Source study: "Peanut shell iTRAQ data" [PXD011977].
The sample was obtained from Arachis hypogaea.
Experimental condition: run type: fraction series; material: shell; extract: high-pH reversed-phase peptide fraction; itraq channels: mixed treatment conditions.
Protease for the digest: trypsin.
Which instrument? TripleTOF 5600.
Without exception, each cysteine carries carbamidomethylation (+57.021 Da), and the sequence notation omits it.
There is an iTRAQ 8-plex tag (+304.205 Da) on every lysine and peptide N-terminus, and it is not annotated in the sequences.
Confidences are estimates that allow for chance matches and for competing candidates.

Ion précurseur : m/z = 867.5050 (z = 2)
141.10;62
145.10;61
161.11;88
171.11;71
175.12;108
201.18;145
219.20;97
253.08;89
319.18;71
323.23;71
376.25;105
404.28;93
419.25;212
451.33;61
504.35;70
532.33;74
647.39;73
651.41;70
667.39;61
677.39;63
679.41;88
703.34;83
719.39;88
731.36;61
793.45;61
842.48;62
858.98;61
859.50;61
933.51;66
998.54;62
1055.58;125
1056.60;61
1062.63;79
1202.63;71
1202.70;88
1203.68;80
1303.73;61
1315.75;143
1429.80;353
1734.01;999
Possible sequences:
1. NLFGGVVALQGAQR, probability 99%
Mass error: +3.7 ppm; Bonds covered: 7 of 13; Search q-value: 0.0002; Measured neutral mass: 1732.995 Da
Peak identities:
141.10;62 (?)
145.10;61 (?)
161.11;88 (?)
171.11;71 (?)
175.12;108 (y1)
201.18;145 (?)
219.20;97 (?)
253.08;89 (?)
319.18;71 (?)
323.23;71 (?)
376.25;105 (?)
404.28;93 (?)
419.25;212 (b1)
451.33;61 (?)
504.35;70 (a2)
532.33;74 (b2)
647.39;73 (?)
651.41;70 (a3)
667.39;61 (?)
677.39;63 (?)
679.41;88 (b3)
703.34;83 (?)
719.39;88 (b4-NH3)
731.36;61 (?)
793.45;61 (b5)
842.48;62 (y8)
858.98;61 (p-NH3++)
859.50;61 (?)
933.51;66 (?)
998.54;62 (?)
1055.58;125 (y11)
1056.60;61 (?)
1062.63;79 (b8)
1202.63;71 (?)
1202.70;88 (?)
1203.68;80 (?)
1303.73;61 (?)
1315.75;143 (y13)
1429.80;353 (?)
1734.01;999 (?)